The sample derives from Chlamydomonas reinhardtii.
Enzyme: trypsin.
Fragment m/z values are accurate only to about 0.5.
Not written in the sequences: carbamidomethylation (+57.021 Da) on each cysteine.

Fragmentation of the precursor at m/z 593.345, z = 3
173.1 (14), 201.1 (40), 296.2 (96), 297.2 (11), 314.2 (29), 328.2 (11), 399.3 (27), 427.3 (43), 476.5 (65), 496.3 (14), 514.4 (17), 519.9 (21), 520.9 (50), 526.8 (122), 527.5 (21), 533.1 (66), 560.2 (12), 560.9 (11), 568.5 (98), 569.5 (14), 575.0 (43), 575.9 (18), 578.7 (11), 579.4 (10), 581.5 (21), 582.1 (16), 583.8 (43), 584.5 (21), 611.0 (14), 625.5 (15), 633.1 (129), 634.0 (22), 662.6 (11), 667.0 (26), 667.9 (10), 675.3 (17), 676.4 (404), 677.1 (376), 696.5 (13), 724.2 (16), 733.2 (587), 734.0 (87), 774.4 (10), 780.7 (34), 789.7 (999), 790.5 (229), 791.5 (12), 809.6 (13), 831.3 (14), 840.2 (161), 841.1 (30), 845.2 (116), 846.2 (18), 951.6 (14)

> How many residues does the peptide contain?
Peptide length = 15 residues.

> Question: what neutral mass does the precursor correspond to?
1777.013 Da, where the mass equals 3 times (m/z − 1.00728).

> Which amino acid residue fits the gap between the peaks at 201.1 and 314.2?
Subtraction gives 113.1, which matches the residue mass of leucine or isoleucine (L/I) (113.1).

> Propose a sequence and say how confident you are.
VTILSEALPYLQKFR
Chance of being right: 99%

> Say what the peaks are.
201.1 (b2), 296.2 (b3-H2O), 314.2 (b3), 399.3 (a4), 427.3 (b4), 476.5 (y7^2), 526.8 (y13^3), 533.1 (y8^2), 568.5 (y9^2), 633.1 (y10^2), 676.4 (y11^2), 733.2 (y12^2), 789.7 (y13^2), 840.2 (y14^2)

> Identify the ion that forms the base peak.
m/z 789.7 = y13^2; the last 13 residues (ILSEALPYLQKFR), charge 2+.

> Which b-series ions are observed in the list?
b2, b3 and b4.

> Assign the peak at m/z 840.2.
m/z 840.2 is identified as y14^2, representing the last 14 residues (TILSEALPYLQKFR), charge 2+.

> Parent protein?
acetylglutamate kinase (CHLRE_01g015000v5, A8HPI1), residues 64 to 78.